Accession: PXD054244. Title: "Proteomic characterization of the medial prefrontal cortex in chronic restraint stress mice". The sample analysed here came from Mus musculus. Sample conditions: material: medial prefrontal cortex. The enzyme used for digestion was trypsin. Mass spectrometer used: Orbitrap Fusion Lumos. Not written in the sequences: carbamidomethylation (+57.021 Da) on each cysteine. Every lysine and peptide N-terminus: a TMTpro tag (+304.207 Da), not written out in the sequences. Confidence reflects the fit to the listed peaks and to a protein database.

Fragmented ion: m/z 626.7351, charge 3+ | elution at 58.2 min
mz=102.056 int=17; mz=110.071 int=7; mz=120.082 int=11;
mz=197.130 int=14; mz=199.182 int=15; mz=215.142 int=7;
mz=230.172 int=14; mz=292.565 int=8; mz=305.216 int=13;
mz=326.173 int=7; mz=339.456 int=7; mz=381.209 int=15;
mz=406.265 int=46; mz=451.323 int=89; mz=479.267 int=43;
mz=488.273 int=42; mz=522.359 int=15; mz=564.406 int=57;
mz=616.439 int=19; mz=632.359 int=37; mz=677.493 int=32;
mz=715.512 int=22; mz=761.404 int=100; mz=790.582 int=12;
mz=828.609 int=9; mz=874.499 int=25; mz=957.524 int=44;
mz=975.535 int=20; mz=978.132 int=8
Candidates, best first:
#1 TPEELTLLLIK, 99%
Calculated monoisotopic mass: 1877.1734 Da
Precursor mass error: +5.3 ppm
Backbone bonds with an ion: 9 of 10
Species: Mus musculus
Precursor neutral mass: 1877.183 Da
Order not shown by the fragments: P2-E3
Fragment ions: 102.056: imm E, 197.130: internal-LT-H2O, 215.142: internal-LT, 305.216: intact tag, 406.265: b1, 451.323: y1, 564.406: y2, 632.359: b3, 677.493: y3, 761.404: b4, 790.582: y4, 874.499: b5, 957.524: b6-H2O, 975.535: b6